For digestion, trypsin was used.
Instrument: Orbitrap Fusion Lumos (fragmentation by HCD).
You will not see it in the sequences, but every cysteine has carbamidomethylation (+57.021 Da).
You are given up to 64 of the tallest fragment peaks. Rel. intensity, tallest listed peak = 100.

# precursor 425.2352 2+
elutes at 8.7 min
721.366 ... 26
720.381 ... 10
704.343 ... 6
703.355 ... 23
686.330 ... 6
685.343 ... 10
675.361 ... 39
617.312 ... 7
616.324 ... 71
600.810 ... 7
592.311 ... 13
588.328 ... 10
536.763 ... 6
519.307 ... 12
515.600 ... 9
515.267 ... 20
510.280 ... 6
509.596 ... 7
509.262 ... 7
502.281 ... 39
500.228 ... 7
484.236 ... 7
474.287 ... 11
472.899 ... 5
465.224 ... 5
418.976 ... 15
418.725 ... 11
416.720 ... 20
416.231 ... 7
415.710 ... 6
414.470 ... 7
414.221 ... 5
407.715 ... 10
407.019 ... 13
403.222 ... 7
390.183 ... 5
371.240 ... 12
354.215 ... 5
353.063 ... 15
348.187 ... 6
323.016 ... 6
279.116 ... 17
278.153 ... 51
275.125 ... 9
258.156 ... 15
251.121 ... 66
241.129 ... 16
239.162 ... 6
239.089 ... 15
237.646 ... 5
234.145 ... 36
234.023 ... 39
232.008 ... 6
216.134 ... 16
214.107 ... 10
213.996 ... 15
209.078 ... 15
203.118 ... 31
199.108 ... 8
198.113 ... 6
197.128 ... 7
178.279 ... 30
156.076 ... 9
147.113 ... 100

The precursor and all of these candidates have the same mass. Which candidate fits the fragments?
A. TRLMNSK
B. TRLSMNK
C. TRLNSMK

Pick A, TRLMNSK.

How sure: confident, 98%
Identified fragments: 147.11 -> y1, 234.15 -> y2, 348.19 -> y3, 592.31 -> y5, 258.16 -> b2, 371.24 -> b3, 502.28 -> b4, 616.32 -> b5, 703.36 -> b6, 216.13 -> y2-H2O, 241.13 -> b2-NH3, 354.22 -> b3-NH3, 685.34 -> b6-H2O, 686.33 -> b6-NH3, 474.29 -> a4, 588.33 -> a5, 675.36 -> a6, 416.23 -> precursor-H2O++, 416.72 -> precursor-NH3++